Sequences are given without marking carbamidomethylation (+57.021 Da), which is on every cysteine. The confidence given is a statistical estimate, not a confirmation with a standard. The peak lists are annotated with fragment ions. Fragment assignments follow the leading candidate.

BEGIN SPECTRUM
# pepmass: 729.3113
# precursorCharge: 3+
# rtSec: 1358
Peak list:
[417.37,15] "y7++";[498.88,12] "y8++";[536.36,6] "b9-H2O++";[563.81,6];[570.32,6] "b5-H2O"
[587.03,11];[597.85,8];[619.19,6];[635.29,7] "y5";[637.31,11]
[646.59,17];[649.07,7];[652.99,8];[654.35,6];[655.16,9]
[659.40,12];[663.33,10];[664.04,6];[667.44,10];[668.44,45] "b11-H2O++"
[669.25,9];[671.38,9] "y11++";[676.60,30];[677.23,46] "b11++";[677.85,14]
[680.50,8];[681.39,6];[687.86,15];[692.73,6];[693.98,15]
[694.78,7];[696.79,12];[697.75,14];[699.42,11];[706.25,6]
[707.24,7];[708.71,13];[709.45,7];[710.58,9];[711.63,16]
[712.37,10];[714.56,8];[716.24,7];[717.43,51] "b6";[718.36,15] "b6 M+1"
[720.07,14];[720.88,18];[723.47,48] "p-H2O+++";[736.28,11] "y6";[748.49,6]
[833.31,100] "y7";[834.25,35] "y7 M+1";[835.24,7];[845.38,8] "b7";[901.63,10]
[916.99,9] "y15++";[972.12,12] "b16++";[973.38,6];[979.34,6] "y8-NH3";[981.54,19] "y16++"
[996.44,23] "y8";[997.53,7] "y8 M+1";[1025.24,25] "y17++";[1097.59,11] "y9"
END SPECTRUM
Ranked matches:
* HSESFEKDETYPTCACPK, near certain, 99%
Mods: only the fixed ones; Cleavages seen: 11 of 17; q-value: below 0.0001; From protein: Lipid II isoglutaminyl synthase (glutamine-hydrolyzing) subunit MurT (murT, A0AAC9W4L2); Protein positions: 192-209; Protein's organism: Eubacterium limosum; Order not fixed by the main ion series: S4-E6, D8-E9, C14-C16, P17-K18

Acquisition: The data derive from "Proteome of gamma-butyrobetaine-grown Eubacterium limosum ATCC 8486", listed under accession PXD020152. The sample analysed here came from Eubacterium limosum. Conditions of this sample: strain: ATCC 8486; genome: CP019962.1; material: cells; treatment: gamma-butyrobetaine as growth substrate; dose: 50 mM; medium: defined anaerobic low salt medium. Protein cleavage by trypsin. The mass spectrometer was Orbitrap Fusion. Low-resolution MS/MS; allow 0.5 m/z on fragment masses.